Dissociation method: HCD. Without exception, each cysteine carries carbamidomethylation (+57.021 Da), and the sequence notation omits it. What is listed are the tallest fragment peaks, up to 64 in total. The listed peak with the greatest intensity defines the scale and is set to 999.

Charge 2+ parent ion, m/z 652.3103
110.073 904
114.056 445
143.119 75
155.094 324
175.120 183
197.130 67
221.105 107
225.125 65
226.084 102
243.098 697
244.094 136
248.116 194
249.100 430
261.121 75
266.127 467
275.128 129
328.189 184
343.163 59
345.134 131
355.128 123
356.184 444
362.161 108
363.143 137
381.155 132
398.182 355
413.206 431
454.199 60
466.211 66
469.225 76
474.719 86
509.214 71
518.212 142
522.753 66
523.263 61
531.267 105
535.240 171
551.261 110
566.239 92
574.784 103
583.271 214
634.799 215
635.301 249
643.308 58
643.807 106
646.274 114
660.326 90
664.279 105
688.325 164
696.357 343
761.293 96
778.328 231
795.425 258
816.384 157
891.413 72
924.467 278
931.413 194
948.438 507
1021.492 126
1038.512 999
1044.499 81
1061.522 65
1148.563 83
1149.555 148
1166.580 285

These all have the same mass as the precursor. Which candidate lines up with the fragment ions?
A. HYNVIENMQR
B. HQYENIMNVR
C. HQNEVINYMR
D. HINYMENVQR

Choice C, HQNEVINYMR. Matched fragment ions of the b and y series: 2 for A, 4 for B, 10 for C and 2 for D.

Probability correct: 0.90
Assigned peaks:
H immonium: 110.073
y_1: 175.120
NE-H2O internal: 226.084
NE internal: 244.094
b_2-H2O: 248.116
b_2-NH3: 249.100
b_2: 266.127
NEV internal: 343.163
b_3-H2O: 362.161
b_3-NH3: 363.143
y_3: 469.225
b_4: 509.214
y_4-NH3: 566.239
y_9-H2O 2+: 574.784
y_4: 583.271
precursor-H2O 2+: 643.308
precursor-NH3 2+: 643.807
y_5: 696.357
y_6: 795.425
y_7: 924.467
y_8-NH3: 1021.492
y_8: 1038.512
y_9-H2O: 1148.563
y_9-NH3: 1149.555
y_9: 1166.580